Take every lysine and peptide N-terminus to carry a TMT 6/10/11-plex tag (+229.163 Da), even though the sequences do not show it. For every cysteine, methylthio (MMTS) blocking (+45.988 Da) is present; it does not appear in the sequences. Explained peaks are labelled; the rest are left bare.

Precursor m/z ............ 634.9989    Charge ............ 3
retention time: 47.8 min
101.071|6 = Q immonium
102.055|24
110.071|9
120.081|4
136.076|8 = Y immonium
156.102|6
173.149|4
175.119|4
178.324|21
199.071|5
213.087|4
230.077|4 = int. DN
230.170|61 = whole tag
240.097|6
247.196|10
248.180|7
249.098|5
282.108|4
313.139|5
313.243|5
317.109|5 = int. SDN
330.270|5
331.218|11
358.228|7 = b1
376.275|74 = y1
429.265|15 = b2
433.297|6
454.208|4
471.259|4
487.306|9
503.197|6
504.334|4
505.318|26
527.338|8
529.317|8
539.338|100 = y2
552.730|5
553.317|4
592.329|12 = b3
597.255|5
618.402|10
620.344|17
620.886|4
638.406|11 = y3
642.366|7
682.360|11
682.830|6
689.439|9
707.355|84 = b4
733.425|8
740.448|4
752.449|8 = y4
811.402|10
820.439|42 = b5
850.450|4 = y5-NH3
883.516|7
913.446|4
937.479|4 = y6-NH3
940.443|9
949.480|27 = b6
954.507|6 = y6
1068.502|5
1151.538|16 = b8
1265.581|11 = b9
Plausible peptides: {"QAYDLQ[Deamidated]SDNVYK": "99%"}
Monoisotopic mass: 1901.9777 Da; Precursor error: -1.5 ppm; Cleavages seen: 10 of 11; Protein: Nebulin (Neb, A0A571BF58); Protein's organism: Mus musculus; Residues the ladder does not order: S7-D8

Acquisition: The biological material was derived from Mus musculus. Sample details: strain: C57BL/6J; material: quadriceps muscle; extract: TiO2 phosphopeptide enrichment (acetyl-lysine flow-through); sex: female; mixed groups: young, aged, aged + Corylin, pooled reference. Cleaved with trypsin. These spectra were measured on Orbitrap Fusion Lumos.